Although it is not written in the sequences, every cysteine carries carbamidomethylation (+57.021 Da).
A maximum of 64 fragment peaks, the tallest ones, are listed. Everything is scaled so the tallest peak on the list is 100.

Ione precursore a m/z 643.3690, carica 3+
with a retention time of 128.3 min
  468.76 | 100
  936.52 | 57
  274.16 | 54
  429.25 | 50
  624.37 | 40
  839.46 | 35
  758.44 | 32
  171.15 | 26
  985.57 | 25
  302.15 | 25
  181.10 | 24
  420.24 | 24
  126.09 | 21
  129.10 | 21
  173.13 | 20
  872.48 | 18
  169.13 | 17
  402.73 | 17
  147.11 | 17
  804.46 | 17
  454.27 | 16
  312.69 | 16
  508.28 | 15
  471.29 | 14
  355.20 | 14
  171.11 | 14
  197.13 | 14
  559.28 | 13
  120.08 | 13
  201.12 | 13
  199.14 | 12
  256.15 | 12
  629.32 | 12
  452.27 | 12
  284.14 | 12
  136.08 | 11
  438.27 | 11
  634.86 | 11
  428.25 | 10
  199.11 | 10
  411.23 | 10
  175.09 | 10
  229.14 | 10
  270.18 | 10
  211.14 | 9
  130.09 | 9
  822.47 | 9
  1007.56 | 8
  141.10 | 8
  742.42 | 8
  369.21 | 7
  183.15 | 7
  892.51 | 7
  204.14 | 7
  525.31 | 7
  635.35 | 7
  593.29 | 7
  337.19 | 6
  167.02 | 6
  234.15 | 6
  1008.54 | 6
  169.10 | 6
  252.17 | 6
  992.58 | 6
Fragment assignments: 147.11 y1; 204.14 y2; 429.25 y5; 629.32 y7; 742.42 y8; 839.46 y9; 420.24 y9^2; 936.52 y10; 468.76 y10^2; 1007.56 y11; 197.13 b2; 355.20 b4; 454.27 b5; 624.37 b6; 312.69 b6^2; 822.47 b8; 992.58 b10; 129.10 y1-H2O; 130.09 y1-NH3; 411.23 y9-H2O^2; 337.19 b4-H2O; 804.46 b8-H2O; 402.73 b8-H2O^2; 452.27 b9-H2O^2; 169.13 a2; 141.10 int. AP-CO; 169.10 int. AP; 171.11 int. AV; 173.13 int. TV-CO; 181.10 int. PT-H2O; 183.15 int. PL-CO; 199.11 int. PT; 201.12 int. TV; 211.14 int. PL; 270.18 int. VK(ac); 369.21 int. K(ac)PT; 428.25 int. SAVK(ac); 438.27 int. AVK(ac)P; 508.28 int. PPLAE; 126.09 imm(K(ac)-NH3)
Possible sequences:
#1 PVSAVK(ac)PTVAPPLAEPGAGK: very high, 99%
Precursor error: +3.8 ppm
From protein: Dihydrolipoyllysine-residue succinyltransferase component of 2-oxoglutarate dehydrogenase complex, mitochondrial (DLST, P36957)
Protein positions: 198-217
Species: Homo sapiens
Order not shown by the fragments: P1-V2, S3-A4, P7-T8, A14-E15, P16-A18

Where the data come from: organism=Homo sapiens. Sample details: method: Q Exactive, LC-MS/MS. Cleaved with trypsin. Fragmentation technique: HCD.